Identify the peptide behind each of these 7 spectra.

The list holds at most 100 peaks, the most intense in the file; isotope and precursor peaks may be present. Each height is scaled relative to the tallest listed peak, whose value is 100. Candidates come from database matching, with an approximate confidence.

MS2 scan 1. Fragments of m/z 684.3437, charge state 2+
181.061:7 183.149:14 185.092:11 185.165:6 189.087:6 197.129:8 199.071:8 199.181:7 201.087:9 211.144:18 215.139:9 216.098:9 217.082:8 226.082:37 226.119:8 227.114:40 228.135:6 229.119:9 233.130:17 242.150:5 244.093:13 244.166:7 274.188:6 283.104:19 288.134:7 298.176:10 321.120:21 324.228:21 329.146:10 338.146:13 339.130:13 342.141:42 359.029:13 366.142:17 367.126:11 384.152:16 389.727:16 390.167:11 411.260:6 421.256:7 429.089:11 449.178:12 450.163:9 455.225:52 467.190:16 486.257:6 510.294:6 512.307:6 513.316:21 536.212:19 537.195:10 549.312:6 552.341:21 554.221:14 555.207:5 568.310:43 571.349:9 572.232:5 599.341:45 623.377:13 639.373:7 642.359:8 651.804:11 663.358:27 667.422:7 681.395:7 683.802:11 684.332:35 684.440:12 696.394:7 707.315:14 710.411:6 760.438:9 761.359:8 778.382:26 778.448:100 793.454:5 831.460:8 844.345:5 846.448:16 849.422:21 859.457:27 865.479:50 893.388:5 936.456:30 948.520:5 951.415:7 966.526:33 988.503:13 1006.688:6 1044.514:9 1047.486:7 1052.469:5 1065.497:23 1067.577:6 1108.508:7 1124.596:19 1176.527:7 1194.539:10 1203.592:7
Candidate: ENGTTSPIIIDAH
Match probability: 99%
Also possible: none in contention
Modifications: none; Chemical formula: C58H94N16O22; Precursor error: -0.0 ppm; Matched intensity: 40%; Precursor neutral mass: 1366.673 Da; Specificity: one end was not made by the enzyme
Ion assignments: a2 (216.098), b2-H2O (226.082), y2 (227.114), b2 (244.093), b3-H2O (283.104), internal SPI (298.176), internal PII (324.228), y3 (342.141), b4-H2O (384.152), y7²⁺ (389.727), internal SPII (411.260), y4 (455.225), internal PIIID (552.341), y5 (568.310), b6-H2O (572.232), internal PIIIDA (623.377), y6 (681.395), y7-H2O (760.438), y7 (778.448), y8 (865.479), y9-H2O (948.520), y9 (966.526), y10 (1067.577), y11 (1124.596)

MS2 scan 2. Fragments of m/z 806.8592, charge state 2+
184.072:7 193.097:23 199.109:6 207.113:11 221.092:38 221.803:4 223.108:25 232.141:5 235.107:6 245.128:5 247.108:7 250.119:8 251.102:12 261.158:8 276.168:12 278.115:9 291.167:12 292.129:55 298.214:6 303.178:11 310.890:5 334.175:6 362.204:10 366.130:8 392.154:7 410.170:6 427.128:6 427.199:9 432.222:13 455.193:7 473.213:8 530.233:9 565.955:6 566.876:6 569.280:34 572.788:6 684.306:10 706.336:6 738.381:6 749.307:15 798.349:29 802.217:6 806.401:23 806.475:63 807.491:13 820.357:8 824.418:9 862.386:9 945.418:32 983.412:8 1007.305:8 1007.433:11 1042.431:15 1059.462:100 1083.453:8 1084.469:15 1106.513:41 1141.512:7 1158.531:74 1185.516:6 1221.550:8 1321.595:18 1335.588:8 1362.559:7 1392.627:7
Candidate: GYAYVNFNDHEAGR
Match probability: 99%
Also possible: none in contention
Modifications: none; Chemical formula: C71H97N21O23; Precursor error: -1.7 ppm; Matched intensity: 53%; Precursor neutral mass: 1611.704 Da; Specificity: one end was not made by the enzyme
Ion assignments: a2 (193.097), internal YA-CO (207.113), b2 (221.092), y2 (232.141), internal YA (235.107), b3 (292.129), y3 (303.178), internal AYV (334.175), a4 (427.199), y4 (432.222), b4 (455.193), y8²⁺ (473.213), y9²⁺ (530.233), y5 (569.280), y6 (684.306), y7 (798.349), y8 (945.418), y9-NH3 (1042.431), y9 (1059.462), y10-NH3 (1141.512), y10 (1158.531), y11 (1321.595), y12 (1392.627)

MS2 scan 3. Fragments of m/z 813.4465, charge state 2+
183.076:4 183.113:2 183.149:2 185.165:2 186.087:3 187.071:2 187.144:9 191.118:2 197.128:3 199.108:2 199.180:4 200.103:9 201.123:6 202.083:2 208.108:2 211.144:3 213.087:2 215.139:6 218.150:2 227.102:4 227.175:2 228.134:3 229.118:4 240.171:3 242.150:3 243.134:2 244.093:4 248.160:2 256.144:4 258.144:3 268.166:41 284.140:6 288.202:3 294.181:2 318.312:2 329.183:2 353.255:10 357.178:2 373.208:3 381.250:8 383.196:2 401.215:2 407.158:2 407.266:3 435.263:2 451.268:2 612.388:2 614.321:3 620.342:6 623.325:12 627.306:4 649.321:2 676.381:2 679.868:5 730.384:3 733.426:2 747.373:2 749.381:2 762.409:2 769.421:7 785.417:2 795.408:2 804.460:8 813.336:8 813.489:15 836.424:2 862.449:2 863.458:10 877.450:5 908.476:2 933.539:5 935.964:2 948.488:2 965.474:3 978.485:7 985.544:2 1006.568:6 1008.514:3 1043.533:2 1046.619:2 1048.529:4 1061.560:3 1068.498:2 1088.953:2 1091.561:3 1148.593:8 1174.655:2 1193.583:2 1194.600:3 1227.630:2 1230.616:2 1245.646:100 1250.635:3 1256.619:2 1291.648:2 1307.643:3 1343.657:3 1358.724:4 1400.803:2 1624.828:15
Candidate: PGLLPGLDTITNTSAR
Match probability: 99%
Also possible: none in contention
Modifications: none; Chemical formula: C70H120N20O24; Precursor error: +0.0 ppm; Matched intensity: 52%; Precursor neutral mass: 1624.878 Da
Ion assignments: internal LP-CO (183.149), internal TI-CO (187.144), internal TI-H2O (197.128), internal LL-CO (199.180), internal LD-CO (201.123), internal LP (211.144), internal TI (215.139), internal LL (227.175), internal LD (229.118), a3 (240.171), b3 (268.166), internal ITN (329.183), a4 (353.255), b4 (381.250), y12-H2O²⁺ (614.321), y12²⁺ (623.325), y6 (649.321), y13²⁺ (679.868), y7 (762.409), y8 (863.458), y9 (978.485), y10 (1091.561), y11 (1148.593), b12-H2O (1174.655), y12-H2O (1227.630), y12 (1245.646), y13 (1358.724)

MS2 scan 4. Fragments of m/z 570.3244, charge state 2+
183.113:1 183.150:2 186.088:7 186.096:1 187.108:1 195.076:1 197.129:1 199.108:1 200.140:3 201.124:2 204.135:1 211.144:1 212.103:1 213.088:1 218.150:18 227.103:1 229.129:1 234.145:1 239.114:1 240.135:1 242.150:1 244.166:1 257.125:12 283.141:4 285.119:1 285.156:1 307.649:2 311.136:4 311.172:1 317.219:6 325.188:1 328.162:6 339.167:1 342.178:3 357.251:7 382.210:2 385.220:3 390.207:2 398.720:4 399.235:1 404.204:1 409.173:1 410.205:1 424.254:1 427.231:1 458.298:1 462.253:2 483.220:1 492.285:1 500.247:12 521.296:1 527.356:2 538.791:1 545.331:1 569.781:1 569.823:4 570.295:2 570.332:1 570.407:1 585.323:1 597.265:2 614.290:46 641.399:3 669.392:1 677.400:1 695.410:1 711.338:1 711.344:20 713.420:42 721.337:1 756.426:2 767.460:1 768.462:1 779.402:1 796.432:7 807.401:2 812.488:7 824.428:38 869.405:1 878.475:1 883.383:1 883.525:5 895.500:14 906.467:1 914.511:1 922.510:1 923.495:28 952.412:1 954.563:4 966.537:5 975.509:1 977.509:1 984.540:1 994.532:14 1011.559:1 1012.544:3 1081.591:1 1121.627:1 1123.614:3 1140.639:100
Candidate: ANAAVPASTPLK
Match probability: 99%
Also possible: none in contention
Modifications: none; Chemical formula: C50H86N14O16; Precursor error: -0.3 ppm; Matched intensity: 21%; Precursor neutral mass: 1138.634 Da; Specificity: one end was not made by the enzyme
Ion assignments: b2 (186.088), a3 (229.129), b3-H2O (239.114), internal AAV (242.150), b3 (257.125), b4-NH3 (311.136), b4 (328.162), y3 (357.251), a5 (399.235), b5-NH3 (410.205), b5 (427.231), y4 (458.298), y5 (545.331), y7-H2O (695.410), y7 (713.420), y8 (812.488), y9 (883.525), y10 (954.563)

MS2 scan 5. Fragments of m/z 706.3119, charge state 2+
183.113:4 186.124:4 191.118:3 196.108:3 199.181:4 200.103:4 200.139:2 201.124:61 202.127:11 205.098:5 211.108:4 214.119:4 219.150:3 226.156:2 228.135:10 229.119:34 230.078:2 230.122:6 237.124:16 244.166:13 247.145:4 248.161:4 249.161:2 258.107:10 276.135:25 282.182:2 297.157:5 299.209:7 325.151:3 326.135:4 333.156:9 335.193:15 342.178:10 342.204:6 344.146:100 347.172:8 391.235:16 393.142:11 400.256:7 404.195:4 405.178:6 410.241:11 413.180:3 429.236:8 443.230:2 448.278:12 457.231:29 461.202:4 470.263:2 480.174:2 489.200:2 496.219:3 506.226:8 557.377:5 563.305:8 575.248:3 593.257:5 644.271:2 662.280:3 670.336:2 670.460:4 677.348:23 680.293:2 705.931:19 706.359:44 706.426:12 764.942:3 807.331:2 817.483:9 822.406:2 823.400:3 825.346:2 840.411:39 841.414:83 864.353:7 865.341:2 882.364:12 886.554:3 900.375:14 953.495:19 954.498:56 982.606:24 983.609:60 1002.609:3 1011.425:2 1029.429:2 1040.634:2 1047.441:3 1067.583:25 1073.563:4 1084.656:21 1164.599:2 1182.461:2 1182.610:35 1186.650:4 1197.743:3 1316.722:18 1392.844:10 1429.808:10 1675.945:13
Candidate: FQETSSYGFQAF
Match probability: 90%
Also possible: none in contention
Modifications: none; Chemical formula: C66H86N14O21; Precursor error: +0.0 ppm; Matched intensity: 10%; Precursor neutral mass: 1410.609 Da; Specificity: one end was not made by the enzyme
Ion assignments: y2 (237.124), b2 (276.135), y3-H2O (347.172), b3 (405.178), b4-NH3 (489.200), b4 (506.226), b5-H2O (575.248), b5 (593.257), b6-H2O (662.280), b6 (680.293), b7-H2O (825.346), b8-H2O (882.364), b8 (900.375), b9-H2O (1029.429), b9 (1047.441)

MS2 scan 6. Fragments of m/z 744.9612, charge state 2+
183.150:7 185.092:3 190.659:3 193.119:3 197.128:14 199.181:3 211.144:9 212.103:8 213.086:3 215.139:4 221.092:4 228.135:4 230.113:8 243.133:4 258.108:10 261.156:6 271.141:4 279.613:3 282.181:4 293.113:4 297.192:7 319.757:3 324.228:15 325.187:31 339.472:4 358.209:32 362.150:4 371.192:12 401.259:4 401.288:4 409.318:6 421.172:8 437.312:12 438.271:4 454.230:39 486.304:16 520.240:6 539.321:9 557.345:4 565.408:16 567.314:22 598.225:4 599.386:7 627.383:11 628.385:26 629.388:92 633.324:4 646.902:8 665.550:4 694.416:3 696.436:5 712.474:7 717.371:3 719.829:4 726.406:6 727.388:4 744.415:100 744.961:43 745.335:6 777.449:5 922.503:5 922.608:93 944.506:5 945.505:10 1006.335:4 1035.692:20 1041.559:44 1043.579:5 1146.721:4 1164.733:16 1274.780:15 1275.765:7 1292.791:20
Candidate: PVQELPLLLKPNK
Match probability: 99%
Also possible: none in contention
Modifications: none; Chemical formula: C70H121N17O18; Precursor error: +0.2 ppm; Matched intensity: 56%; Precursor neutral mass: 1487.908 Da; Specificity: one end was not made by the enzyme
Ion assignments: internal LP-CO (183.150), b2 (197.128), internal LP (211.144), internal PN (212.103), internal EL-CO (215.139), internal VQ (228.135), internal QE-CO (230.113), internal EL (243.133), internal QE (258.108), y2 (261.156), a3 (297.192), internal LPL (324.228), b3 (325.187), y3 (358.209), internal QEL (371.192), internal LPLL (437.312), b4 (454.230), y4 (486.304), a5 (539.321), internal PLLLK (565.408), b5 (567.314), y5 (599.386), y11²⁺ (646.902), y12²⁺ (696.436), y6 (712.474), precursor²⁺ (744.961), b7 (777.449), y8 (922.608), y9 (1035.692), y10-H2O (1146.721), y10 (1164.733), y11-H2O (1274.780), y11-NH3 (1275.765), y11 (1292.791)

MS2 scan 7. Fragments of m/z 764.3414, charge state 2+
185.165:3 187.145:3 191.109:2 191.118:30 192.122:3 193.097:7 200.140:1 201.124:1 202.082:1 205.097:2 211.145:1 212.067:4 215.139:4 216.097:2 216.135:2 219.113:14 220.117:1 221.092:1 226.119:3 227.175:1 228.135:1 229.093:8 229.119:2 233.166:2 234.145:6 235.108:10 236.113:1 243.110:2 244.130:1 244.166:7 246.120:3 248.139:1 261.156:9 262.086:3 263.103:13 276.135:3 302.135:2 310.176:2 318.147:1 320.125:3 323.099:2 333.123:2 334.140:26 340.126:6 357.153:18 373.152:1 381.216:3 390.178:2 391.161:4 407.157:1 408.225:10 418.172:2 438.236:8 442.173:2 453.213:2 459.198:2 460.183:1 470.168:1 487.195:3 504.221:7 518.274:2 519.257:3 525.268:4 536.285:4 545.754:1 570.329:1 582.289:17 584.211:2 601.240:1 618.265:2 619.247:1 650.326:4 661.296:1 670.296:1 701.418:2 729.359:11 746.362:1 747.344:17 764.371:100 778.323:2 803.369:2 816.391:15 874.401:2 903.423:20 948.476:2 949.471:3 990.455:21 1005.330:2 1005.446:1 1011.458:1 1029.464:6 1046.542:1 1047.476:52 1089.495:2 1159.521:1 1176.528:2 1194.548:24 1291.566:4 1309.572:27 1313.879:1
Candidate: AFDFGSSSFGSGFSK
Match probability: 99%
Also possible: none in contention
Modifications: none; Chemical formula: C70H94N16O23; Precursor error: +0.3 ppm; Matched intensity: 51%; Precursor neutral mass: 1526.668 Da; Specificity: one end was not made by the enzyme
Ion assignments: a2 (191.118), a2+i (192.122), internal GSG (202.082), internal FG (205.097), y2-H2O (216.135), b2 (219.113), b2+i (220.117), y2 (234.145), internal SF (235.108), internal SF+i (236.113), internal FD (263.103), internal DFG (320.125), b3 (334.140), y3 (381.216), internal DFGS (407.157), y4 (438.236), y5 (525.268), y6 (582.289), y7 (729.359), y8 (816.391), y9 (903.423), y10 (990.455), y11-H2O (1029.464), y11 (1047.476), y12-H2O (1176.528), y12 (1194.548), y13-H2O (1291.566), y13 (1309.572)

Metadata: The sample was taken from Saccharomyces cerevisiae. The digest was prepared with trypsin. Spectrometer: Orbitrap Fusion Lumos. Fragments with a clear isotope pattern were recalculated as singly charged ions.